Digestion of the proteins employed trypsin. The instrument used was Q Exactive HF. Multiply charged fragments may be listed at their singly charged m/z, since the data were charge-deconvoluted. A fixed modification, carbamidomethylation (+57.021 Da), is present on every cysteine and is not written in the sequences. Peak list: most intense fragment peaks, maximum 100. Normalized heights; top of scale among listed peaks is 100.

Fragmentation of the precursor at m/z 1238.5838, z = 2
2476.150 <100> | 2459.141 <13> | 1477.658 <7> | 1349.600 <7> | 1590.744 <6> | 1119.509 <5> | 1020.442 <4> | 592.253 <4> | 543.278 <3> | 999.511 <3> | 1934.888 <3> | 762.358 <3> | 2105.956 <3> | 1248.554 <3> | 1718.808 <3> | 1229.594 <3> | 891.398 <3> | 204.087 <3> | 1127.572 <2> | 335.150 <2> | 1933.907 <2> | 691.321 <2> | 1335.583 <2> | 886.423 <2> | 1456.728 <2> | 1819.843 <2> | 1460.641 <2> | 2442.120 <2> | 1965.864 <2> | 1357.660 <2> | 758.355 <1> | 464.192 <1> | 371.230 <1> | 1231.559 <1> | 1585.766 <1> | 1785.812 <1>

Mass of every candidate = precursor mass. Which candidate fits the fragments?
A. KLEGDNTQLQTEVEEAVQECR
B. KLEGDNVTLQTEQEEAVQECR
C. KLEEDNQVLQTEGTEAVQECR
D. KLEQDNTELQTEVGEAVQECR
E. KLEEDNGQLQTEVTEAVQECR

The answer is A, KLEGDNTQLQTEVEEAVQECR.

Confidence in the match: firm
Peaks accounted for:
y(2): 335.15
b(3): 371.23
y(3): 464.19
b(5): 543.28
y(4): 592.25
y(5): 691.32
y(6): 762.36
b(8): 886.42
y(7): 891.40
b(9): 999.51
y(8): 1020.44
y(9): 1119.51
b(10): 1127.57
y(10): 1248.55
y(11): 1349.60
b(12): 1357.66
b(13): 1456.73
y(12)-17: 1460.64
y(12): 1477.66
b(14): 1585.77
y(13): 1590.74
y(14): 1718.81
y(15): 1819.84
y(16): 1933.91
y(18): 2105.96
p: 2476.15